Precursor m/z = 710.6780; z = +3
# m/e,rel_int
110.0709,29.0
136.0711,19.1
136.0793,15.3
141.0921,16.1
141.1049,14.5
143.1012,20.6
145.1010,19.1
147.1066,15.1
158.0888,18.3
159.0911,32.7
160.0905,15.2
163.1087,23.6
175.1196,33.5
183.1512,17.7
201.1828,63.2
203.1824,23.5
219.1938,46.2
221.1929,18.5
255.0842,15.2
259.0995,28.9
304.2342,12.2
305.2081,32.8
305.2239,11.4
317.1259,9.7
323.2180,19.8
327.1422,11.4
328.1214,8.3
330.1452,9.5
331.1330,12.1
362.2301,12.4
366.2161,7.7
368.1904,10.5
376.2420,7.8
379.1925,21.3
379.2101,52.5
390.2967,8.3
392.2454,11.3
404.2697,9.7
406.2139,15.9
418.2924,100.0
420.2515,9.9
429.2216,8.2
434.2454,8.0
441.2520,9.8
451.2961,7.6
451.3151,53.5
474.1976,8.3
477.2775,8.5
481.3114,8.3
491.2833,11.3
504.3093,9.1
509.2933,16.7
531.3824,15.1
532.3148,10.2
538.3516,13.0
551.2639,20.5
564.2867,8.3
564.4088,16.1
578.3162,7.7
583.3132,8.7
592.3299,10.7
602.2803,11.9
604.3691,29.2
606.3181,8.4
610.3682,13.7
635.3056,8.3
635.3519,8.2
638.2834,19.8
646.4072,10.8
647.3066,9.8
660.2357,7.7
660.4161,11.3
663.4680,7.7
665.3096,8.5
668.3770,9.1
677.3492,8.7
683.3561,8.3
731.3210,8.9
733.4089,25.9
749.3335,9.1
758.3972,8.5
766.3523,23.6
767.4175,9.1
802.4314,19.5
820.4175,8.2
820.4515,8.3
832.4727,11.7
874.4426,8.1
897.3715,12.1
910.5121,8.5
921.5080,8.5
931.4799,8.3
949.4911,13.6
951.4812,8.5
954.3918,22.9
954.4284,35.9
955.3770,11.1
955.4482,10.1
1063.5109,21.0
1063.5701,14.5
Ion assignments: 175.1196 (y_1) | 379.2101 (y_3) | 551.2639 (y_5) | 638.2834 (y_6) | 766.3523 (y_7) | 897.3715 (y_8) | 954.3918 (y_9) | 418.2924 (b_1) | 604.3691 (b_2) | 733.4089 (b_3) | 820.4515 (b_4) | 949.4911 (b_5) | 1063.5109 (b_6) | 158.0888 (y_1-NH3) | 749.3335 (y_7-NH3) | 802.4314 (b_4-H2O) | 931.4799 (b_5-H2O) | 390.2967 (a_1) | 317.1259 (internal GMQ) | 159.0911 (immonium W) | 305.2081 (tag ion)
Match: [+304.2054]-IWESENIGMQSGDGFR (confidence 99%)
Monoisotopic mass: 2129.0155 Da | Precursor mass error: -1.5 ppm | Share of listed intensity explained: 32% | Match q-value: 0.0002 | Order not fixed by the main ion series: G12-D13, G14-F15

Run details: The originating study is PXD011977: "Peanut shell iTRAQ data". In terms of species, the sample is from Arachis hypogaea. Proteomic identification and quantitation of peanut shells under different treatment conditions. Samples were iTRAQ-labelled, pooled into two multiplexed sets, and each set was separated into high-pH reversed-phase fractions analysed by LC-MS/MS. Sample conditions: run type: fraction series; material: shell; extract: high-pH reversed-phase peptide fraction; itraq channels: mixed treatment conditions. Proteolysis was carried out with trypsin. MS/MS acquired on TripleTOF 5600.